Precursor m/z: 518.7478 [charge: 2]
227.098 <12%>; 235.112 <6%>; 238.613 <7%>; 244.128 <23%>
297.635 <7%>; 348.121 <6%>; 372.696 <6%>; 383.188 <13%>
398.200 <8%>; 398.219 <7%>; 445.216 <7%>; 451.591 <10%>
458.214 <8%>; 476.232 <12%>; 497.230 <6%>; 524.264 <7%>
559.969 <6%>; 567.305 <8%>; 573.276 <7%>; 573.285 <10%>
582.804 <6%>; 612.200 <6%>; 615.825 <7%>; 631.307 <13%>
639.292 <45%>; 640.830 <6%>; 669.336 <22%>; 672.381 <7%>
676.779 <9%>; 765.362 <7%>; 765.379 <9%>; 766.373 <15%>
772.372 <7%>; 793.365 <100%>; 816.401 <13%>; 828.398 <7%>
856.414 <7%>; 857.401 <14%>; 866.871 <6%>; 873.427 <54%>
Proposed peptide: YGFRDPGPQ
Posterior probability: 99%
Other contenders: n/a
PTMs: none | Calculated monoisotopic mass: 1035.4774 Da | Cleavages seen: 6 of 8 | Species: Mus musculus | Observed mass: 1035.481 Da | Residues whose order the peaks leave open: P6-G7, P8-Q9
Marked peaks:
227.098 <12%> = unassigned; 235.112 <6%> = unassigned; 238.613 <7%> = unassigned; 244.128 <23%> = y2
297.635 <7%> = unassigned; 348.121 <6%> = unassigned; 372.696 <6%> = unassigned; 383.188 <13%> = unassigned
398.200 <8%> = y4; 398.219 <7%> = unassigned; 445.216 <7%> = unassigned; 451.591 <10%> = unassigned
458.214 <8%> = unassigned; 476.232 <12%> = unassigned; 497.230 <6%> = unassigned; 524.264 <7%> = b4
559.969 <6%> = unassigned; 567.305 <8%> = unassigned; 573.276 <7%> = unassigned; 573.285 <10%> = unassigned
582.804 <6%> = unassigned; 612.200 <6%> = unassigned; 615.825 <7%> = unassigned; 631.307 <13%> = unassigned
639.292 <45%> = b5; 640.830 <6%> = unassigned; 669.336 <22%> = y6; 672.381 <7%> = unassigned
676.779 <9%> = unassigned; 765.362 <7%> = unassigned; 765.379 <9%> = unassigned; 766.373 <15%> = unassigned
772.372 <7%> = unassigned; 793.365 <100%> = b7; 816.401 <13%> = y7; 828.398 <7%> = unassigned
856.414 <7%> = unassigned; 857.401 <14%> = unassigned; 866.871 <6%> = unassigned; 873.427 <54%> = y8

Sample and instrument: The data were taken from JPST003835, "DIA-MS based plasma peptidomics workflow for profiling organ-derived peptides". Sample species: Mus musculus. Conditions of this sample: material: pancreas; extract: endogenous peptide extract. Prep note: protease digestion skipped. The data come from timsTOF HT.